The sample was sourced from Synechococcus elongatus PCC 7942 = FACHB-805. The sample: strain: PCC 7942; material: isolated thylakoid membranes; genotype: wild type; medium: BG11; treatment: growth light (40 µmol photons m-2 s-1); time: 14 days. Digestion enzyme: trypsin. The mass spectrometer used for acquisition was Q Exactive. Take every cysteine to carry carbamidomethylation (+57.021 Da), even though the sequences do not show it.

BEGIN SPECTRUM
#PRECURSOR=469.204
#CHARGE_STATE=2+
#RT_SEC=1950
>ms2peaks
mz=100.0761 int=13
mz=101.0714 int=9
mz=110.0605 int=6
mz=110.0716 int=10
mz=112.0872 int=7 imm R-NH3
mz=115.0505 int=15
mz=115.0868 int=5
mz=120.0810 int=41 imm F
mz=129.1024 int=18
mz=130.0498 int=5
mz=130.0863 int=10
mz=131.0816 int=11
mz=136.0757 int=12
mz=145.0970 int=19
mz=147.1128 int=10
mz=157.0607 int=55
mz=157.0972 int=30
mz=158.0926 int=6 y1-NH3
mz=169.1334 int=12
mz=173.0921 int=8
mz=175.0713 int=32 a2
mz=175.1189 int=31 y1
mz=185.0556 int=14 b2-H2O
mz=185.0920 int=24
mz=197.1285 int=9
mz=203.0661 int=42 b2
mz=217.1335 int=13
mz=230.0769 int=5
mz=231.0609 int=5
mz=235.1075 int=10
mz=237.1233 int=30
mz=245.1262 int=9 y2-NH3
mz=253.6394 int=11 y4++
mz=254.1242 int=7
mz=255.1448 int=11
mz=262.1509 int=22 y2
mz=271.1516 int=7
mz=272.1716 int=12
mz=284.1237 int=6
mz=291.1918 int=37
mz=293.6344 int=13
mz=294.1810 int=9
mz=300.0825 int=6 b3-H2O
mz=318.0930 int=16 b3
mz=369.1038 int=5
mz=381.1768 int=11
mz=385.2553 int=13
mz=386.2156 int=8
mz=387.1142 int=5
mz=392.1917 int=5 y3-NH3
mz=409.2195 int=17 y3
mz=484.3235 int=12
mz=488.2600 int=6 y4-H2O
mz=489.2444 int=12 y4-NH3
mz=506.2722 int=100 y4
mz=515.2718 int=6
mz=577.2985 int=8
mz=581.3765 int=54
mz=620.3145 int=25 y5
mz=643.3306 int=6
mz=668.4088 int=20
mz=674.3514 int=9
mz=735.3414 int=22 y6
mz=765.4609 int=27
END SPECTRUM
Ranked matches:
- SDDNPFSR (0.99)
Chemical formula: C38H56N12O16 | Monoisotopic mass: 936.3937 Da | Explained intensity: 40% | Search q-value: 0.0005 | Observed mass: 936.393 Da | Residues whose order the peaks leave open: S1-D2